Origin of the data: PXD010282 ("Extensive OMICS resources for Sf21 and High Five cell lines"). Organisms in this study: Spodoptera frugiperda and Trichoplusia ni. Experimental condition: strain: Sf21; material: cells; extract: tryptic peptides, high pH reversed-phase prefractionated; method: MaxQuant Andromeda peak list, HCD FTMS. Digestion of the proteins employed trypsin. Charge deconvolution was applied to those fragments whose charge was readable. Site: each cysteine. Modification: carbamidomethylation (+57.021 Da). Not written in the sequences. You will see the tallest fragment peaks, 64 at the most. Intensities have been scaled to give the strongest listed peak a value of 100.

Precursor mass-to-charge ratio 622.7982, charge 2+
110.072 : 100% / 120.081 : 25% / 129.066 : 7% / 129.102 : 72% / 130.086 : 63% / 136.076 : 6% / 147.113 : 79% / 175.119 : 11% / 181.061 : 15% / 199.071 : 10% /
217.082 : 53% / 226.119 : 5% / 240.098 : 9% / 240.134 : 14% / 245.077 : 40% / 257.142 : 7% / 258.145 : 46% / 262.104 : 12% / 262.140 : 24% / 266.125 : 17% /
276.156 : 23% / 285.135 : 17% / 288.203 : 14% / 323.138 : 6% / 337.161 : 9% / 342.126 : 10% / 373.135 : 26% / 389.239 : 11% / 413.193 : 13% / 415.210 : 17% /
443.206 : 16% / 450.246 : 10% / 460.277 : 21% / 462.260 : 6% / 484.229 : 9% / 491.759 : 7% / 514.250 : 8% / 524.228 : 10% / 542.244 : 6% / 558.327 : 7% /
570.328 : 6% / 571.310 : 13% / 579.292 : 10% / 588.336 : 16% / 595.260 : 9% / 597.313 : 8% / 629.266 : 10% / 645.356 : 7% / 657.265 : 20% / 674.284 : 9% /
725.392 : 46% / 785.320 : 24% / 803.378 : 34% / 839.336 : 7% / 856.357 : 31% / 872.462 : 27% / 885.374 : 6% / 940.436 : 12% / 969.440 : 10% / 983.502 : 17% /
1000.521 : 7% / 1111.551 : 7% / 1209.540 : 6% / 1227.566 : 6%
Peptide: DEQFHQALEK, secure, 99%
Modifications: none
Molecular formula: C54H81N15O19
Monoisotopic mass: 1243.5833 Da
Mass error: -1.2 ppm
Bond coverage: 8 of 9
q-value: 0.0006
Protein match: Complex I assembly factor TIMMDC1, mitochondrial (LOC118282402, A0A9R0ETQ0)
Precursor neutral mass: 1243.582 Da
Assigned peaks:
ion	m/z
imm H	110.07
y1	147.11
y1-H2O	129.10
y1-NH3	130.09
a2	217.08
y6	725.39
y2-H2O	258.15
b2	245.08
b7	856.36
y7	872.46
b3	373.14
imm F	120.08
b6	785.32
y2	276.16
y4	460.28
b5	657.27
y8-NH3	983.50
HQ internal	266.13
FH internal	285.14
y5	588.34
QFH internal	413.19
y5-NH3	571.31
y3	389.24
b8	969.44
HQAL internal	450.25
a5	629.27
HQA internal	337.16
FHQA internal	484.23
b7-NH3	839.34
y9-H2O	1111.55
FH-CO internal	257.14
y8-H2O^2+	491.76
y8	1000.52
y5-H2O	570.33